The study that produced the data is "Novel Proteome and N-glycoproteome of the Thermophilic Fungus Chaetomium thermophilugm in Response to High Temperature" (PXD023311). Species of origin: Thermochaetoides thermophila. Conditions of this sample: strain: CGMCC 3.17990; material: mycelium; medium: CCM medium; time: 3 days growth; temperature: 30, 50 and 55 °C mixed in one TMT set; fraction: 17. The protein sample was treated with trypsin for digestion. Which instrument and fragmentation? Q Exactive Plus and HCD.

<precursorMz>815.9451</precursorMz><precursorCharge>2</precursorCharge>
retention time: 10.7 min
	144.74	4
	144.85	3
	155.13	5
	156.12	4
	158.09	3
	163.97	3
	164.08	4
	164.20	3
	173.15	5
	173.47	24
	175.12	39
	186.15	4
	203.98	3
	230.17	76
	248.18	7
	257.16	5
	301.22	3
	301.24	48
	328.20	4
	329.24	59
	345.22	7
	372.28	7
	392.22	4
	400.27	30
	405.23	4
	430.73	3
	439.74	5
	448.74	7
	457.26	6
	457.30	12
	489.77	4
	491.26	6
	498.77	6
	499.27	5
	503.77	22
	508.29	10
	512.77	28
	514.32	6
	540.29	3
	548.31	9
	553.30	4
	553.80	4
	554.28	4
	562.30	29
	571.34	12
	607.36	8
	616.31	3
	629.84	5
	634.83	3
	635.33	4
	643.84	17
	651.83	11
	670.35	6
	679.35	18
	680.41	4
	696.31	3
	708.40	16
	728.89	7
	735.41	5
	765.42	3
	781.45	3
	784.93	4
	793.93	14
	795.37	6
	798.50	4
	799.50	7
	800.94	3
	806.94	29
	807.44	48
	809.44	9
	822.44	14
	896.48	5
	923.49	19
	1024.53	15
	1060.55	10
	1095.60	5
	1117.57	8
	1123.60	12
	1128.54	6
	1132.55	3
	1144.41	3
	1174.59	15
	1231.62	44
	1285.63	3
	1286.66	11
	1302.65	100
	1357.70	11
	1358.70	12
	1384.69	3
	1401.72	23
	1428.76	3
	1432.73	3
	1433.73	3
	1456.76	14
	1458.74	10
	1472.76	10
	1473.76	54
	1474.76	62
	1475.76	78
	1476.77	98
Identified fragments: 158.09: y1-17; 175.12: y1; 230.17: cleaved tag; 257.16: y2-17; 301.24: a1; 328.20: y3-17; 329.24: b1; 345.22: y3; 372.28: a2; 400.27: b2; 405.23: b7^2; 439.74: b8-18^2; 448.74: b8^2; 457.30: b3; 491.26: y4-17; 503.77: b9-18^2; 508.29: y4; 512.77: b9^2; 514.32: b4; 553.30: b10-18^2; 553.80: b10-17^2; 562.30: b10^2; 571.34: b5; 607.36: y5; 616.31: y12^2; 634.83: b11-18^2; 635.33: b11-17^2; 643.84: b11^2; 651.83: y13^2; 670.35: b12-18^2; 679.35: b12^2; 708.40: b6; 728.89: b13^2; 735.41: y6; 781.45: a7; 806.94: p-18^2; 807.44: p-17^2; 809.44: b7; 822.44: y7; 896.48: b8; 923.49: y8; 1024.53: b9; 1060.55: y9; 1095.60: a10; 1117.57: y10; 1123.60: b10; 1174.59: y11; 1231.62: y12; 1285.63: y13-17; 1286.66: b11; 1302.65: y13; 1357.70: b12; 1358.70: b12 isotope
Peptide: [+229.1629]-VAGGGHTSQVYAVR
ID confidence: confident
Other candidates: nothing close
Modified residues: a TMT 6/10/11-plex tag on the N-terminus
Elemental formula: C68[13C]4H116N21[15N]O21
Theoretical neutral mass: 1629.8790 Da
Mass error: -2.1 ppm
Intensity explained: 62%
Bond coverage: 13 of 13
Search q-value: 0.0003
Order not shown by the fragments: none